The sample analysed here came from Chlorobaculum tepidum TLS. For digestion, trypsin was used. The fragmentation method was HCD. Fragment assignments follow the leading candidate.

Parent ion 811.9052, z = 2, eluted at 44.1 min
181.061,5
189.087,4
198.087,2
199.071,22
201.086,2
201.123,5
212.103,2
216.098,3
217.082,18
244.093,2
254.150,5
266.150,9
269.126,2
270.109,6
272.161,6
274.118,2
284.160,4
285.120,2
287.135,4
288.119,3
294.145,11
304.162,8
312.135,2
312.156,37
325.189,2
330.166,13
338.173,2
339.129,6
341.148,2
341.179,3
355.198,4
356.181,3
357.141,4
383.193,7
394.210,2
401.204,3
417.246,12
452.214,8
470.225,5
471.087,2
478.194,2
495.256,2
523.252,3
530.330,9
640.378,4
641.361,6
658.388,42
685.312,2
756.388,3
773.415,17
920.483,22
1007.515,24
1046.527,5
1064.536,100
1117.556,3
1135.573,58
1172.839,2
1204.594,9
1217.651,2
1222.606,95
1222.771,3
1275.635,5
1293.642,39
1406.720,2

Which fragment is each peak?
1064.536 y(9), 1222.606 y(11), 1135.573 y(10), 658.388 y(5), 1293.642 y(12), 312.156 b(3)-H2O, 1007.515 y(8), 199.071 b(2)-H2O, 920.483 y(7), 217.082 b(2), 773.415 y(6), 330.166 b(3), 417.246 y(3), 530.330 y(4), 1204.594 y(11)-H2O, 304.162 y(2), 383.193 b(4)-H2O, 641.361 y(5)-NH3, 272.161 int(SLA), 470.225 b(5)-H2O, 201.123 int(SL), 1046.527 y(9)-H2O, 1275.635 y(12)-H2O, 254.150 int(SLA-H2O), 640.378 y(5)-H2O, 189.087 a(2), 287.135 y(2)-NH3, 756.388 y(6)-NH3, 1117.556 y(10)-H2O, 401.204 b(4), 216.098 int(SAG), 198.087 int(SAG-H2O), 244.093 int(DQ), 1406.720 y(13), 495.256 y(8)-H2O++, 478.194 int(SFDQ), 685.312 b(8)-H2O

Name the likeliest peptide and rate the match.
ESLASAGSFDQLLER
Posterior probability: 99%

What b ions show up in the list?
b2, b3 and b4.

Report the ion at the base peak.
The peak at m/z 1064.536 comes from y(9), that is, the last 9 residues (GSFDQLLER), charge 1+.